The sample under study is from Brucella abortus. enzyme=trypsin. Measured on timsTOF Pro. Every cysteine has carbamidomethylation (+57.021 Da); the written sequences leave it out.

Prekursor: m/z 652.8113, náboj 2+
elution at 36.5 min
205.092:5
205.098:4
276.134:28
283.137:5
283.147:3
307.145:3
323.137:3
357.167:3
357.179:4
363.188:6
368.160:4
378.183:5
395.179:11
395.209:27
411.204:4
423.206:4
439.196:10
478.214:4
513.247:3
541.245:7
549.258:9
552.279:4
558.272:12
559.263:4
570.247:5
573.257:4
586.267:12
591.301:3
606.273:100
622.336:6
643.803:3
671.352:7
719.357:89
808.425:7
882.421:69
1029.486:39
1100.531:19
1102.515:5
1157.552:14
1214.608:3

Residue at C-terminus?
K (lysine).

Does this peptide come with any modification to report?
None to report.

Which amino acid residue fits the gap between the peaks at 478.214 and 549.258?
Gap of 71.044 observed, consistent with residue mass 71.037 for alanine (A).

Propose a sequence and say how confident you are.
{"FGAFYIGADSEK": "high, 99%"}

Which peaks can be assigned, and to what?
m/z 205.10: b2
m/z 276.13: b3
m/z 357.18: IGAD internal
m/z 363.19: y3
m/z 395.21: a4
m/z 423.21: b4
m/z 439.20: GAFY internal
m/z 478.21: y4
m/z 549.26: y5
m/z 558.27: a5
m/z 586.27: b5
m/z 606.27: y6
m/z 643.80: precursor-H2O^2+
m/z 719.36: y7
m/z 882.42: y8
m/z 1029.49: b10
m/z 1100.53: y10
m/z 1157.55: y11

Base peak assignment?
mz=606.273; ion=y6; description=the last 6 residues (GADSEK), charge 1+

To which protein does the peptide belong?
Threonine--tRNA ligase (thrS, Q57D65), residues 507 to 518.

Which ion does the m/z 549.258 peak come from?
The peak at m/z 549.258 belongs to y5, i.e. the last 5 residues (ADSEK), charge 1+.

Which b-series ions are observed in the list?
b2, b3, b4, b5 and b10.